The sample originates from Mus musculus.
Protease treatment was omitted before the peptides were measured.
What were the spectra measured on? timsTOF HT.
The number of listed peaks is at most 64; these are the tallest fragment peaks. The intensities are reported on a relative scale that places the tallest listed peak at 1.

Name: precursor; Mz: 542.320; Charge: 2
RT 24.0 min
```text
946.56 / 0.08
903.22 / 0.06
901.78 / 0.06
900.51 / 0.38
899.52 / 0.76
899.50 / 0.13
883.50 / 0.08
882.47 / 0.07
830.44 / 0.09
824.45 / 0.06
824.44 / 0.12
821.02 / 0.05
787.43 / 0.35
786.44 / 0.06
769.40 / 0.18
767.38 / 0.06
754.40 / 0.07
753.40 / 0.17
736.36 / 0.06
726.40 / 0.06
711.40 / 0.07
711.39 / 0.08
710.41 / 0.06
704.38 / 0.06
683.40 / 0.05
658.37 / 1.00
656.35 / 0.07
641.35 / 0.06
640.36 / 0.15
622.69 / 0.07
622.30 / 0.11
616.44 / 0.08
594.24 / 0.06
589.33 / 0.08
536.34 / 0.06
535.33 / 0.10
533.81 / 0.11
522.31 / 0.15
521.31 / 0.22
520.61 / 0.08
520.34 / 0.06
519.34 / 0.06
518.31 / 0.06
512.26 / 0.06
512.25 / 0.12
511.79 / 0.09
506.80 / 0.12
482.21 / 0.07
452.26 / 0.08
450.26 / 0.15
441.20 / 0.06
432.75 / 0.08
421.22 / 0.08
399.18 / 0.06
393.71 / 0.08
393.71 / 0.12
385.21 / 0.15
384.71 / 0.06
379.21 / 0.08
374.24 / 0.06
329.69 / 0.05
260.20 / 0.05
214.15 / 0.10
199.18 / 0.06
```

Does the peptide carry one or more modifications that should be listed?
No modifications to list.

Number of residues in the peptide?
It contains 9 residues.

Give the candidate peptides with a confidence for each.
1. AILQHFNLK	99%

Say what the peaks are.
y2 260.20 | y3 374.24 | y4 521.31 | y5 658.37 | y5^2+ 329.69 | y6 786.44 | y6^2+ 393.71 | y7 899.50 | y7^2+ 450.26 | y8^2+ 506.80 | b6 710.41 | b7 824.44 | y5-17 641.35 | y6-17 769.40 | y6-17^2+ 385.21 | y7-17 882.47 | prec-17^2+ 533.81 | internal HFN 399.18 | internal HFNL 512.26

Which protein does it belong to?
Cytochrome P450 2E1 (Cyp2e1, Q05421), residues 453 to 461.

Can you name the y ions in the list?
y2, y3, y4, y5, y6, y7 and y8.